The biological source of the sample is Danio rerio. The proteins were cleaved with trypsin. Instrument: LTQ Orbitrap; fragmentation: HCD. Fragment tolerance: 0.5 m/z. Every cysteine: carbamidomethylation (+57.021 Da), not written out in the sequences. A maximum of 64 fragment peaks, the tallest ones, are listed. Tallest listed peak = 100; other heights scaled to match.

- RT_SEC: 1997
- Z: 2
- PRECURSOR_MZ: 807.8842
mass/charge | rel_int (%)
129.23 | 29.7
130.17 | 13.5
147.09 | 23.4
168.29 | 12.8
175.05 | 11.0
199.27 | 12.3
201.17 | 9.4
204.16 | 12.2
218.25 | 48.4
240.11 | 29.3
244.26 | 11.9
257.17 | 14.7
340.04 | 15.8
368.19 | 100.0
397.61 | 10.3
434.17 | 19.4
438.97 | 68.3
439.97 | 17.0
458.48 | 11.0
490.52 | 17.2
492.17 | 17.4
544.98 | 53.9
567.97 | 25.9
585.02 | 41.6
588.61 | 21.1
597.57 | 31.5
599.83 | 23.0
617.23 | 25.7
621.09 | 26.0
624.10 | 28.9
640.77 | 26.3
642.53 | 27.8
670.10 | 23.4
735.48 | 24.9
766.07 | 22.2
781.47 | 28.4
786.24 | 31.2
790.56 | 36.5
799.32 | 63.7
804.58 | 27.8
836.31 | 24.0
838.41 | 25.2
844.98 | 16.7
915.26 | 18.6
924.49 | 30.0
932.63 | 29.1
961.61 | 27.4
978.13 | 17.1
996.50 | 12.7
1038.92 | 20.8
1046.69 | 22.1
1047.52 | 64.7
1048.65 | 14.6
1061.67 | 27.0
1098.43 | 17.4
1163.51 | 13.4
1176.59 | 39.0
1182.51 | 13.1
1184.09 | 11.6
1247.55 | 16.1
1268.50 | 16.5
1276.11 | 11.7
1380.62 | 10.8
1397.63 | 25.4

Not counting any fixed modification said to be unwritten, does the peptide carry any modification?
Yes; cyclisation to pyroglutamate on the N-terminus.

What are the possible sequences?
(pyro)-QQQAEDQLKESEAK
Reliability: 0.99

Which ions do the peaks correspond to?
{"129.23": "y1-18", "147.09": "y1", "201.17": "y2-17", "218.25": "y2", "240.11": "b2", "340.04": "a3", "368.19": "b3", "434.17": "y4", "438.97": "b4", "439.97": "b4+i", "799.32": "p-18^2", "804.58": "y7", "924.49": "b8", "932.63": "y8", "1047.52": "y9", "1048.65": "y9+i", "1163.51": "b10-18", "1176.59": "y10", "1247.55": "y11", "1268.50": "b11", "1380.62": "b12-17", "1397.63": "b12"}

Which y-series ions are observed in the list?
y1, y2, y4, y7, y8, y9, y10 and y11.

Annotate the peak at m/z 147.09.
The peak at m/z 147.09 belongs to y1, i.e. the last residue (K), charge 1+.

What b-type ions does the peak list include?
b2, b3, b4, b8, b11 and b12.